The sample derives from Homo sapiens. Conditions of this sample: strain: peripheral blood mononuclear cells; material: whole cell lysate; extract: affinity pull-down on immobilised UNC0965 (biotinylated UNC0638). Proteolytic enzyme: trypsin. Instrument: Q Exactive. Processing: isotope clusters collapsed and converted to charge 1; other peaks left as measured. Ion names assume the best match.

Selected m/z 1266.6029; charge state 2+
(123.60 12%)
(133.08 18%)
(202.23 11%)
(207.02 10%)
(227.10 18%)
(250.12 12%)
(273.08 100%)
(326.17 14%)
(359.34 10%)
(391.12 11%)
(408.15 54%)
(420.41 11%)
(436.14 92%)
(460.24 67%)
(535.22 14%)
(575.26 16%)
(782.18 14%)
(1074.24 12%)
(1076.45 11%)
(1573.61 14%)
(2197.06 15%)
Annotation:
* 227.10 = PE internal
* 273.08 = b2
* 326.17 = VPE internal
* 408.15 = a3
* 436.14 = b3
* 460.24 = y4
* 535.22 = b4
* 575.26 = y5
Peptide call: (+43.01)-DNYVPEVSALDQEIIEVDPDTK (prob. 35%); none of these (prob. 65%)